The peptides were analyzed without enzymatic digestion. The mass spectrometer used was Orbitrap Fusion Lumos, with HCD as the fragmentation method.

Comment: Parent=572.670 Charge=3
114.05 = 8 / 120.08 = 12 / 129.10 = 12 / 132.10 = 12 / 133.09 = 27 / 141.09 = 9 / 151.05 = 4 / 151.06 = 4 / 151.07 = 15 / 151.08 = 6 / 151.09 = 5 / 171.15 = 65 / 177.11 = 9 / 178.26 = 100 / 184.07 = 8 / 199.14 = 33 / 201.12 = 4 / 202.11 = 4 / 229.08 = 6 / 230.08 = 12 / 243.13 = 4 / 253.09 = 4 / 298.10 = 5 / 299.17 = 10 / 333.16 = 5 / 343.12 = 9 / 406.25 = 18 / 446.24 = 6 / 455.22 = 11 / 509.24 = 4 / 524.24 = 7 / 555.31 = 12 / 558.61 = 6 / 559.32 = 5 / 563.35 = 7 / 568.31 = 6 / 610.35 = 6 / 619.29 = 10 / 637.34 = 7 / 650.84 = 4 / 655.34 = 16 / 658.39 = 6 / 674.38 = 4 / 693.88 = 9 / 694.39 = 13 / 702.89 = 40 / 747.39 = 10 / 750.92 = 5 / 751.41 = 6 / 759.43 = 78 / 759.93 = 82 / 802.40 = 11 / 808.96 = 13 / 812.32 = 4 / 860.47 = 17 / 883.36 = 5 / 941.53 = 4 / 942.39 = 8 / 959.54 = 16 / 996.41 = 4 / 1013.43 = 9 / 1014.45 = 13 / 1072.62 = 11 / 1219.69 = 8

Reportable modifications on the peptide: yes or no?
No.

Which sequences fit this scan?
VVLGQFLVLKKDEDL (0.99)

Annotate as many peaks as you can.
y1	132.10
y5	619.29
y6	747.39
y7	860.47
y8	959.54
y9	1072.62
y10	1219.69
y10++	610.35
y11++	674.38
y12++	702.89
y13++	759.43
y14++	808.96
b2	199.14
y8-H2O	941.53
y12-H2O++	693.88
y13-NH3++	750.92
a2	171.15
internal-LGQ	299.17
internal-GQF	333.16
internal-LGQF	446.24
immonium F	120.08
y12-H2O++ isotope	694.39
y13++ isotope	759.93

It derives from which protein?
Barrier-to-autointegration factor (BANF1, O75531), residues 44 to 58.

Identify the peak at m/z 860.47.
The peak at m/z 860.47 belongs to y7, i.e. the last 7 residues (LKKDEDL), charge 1+.

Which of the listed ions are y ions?
y1, y5, y6, y7, y8, y9, y10, y11, y12, y13 and y14.

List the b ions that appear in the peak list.
b2.